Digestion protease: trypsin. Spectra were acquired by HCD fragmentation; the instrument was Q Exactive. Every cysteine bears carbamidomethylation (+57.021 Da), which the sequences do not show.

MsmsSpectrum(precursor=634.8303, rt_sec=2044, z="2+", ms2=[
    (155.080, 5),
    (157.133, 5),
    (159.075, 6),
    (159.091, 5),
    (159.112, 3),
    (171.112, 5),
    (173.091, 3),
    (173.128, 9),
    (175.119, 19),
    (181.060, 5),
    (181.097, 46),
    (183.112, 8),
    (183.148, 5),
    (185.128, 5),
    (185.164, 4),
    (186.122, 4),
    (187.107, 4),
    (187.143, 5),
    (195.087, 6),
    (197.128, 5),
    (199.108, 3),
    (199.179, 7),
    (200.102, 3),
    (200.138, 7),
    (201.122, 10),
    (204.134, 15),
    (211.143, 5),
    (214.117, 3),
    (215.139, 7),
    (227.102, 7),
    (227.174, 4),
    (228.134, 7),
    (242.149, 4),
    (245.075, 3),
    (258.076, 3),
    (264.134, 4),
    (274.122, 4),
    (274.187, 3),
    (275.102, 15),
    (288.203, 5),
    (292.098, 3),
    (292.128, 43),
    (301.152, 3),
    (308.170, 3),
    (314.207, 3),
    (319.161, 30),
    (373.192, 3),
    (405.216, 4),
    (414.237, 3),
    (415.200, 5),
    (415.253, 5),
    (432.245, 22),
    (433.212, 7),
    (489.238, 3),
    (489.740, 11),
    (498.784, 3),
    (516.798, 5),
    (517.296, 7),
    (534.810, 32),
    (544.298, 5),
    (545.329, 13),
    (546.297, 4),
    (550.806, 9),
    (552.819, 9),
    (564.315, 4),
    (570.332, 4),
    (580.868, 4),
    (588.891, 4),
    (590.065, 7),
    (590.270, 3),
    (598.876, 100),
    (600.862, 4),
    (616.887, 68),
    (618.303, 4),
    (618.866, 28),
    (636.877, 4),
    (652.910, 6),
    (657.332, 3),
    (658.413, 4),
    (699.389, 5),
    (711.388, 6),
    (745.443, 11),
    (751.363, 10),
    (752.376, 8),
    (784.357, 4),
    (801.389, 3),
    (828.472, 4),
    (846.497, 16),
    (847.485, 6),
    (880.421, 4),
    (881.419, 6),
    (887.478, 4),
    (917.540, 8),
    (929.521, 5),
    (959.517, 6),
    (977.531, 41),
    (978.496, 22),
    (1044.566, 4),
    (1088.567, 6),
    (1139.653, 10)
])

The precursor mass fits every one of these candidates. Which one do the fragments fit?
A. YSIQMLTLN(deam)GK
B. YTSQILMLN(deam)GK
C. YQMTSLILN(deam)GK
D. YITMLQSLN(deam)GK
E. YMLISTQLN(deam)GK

YQMTSLILN(deam)GK (C). b and y ions matched: 3 for A, 3 for B, 9 for C, 3 for D and 3 for E.

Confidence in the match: 99%
Fragment annotation:
186.122: y2-H2O+
187.107: y2-NH3+
204.134: y2+
264.134: a2+
274.122: b2-H2O+
275.102: b2-NH3+
292.128: b2+
301.152: y3-H2O+
314.207: int(SLI)
319.161: y3+
414.237: y4-H2O+
415.253: int(TSLI)
432.245: y4+
433.212: int(MTSL)
544.298: y10-H2O++
545.329: y5+
658.413: y6+
745.443: y7+
846.497: y8+
959.517: y9-H2O+
977.531: y9+
1088.567: y10-NH3+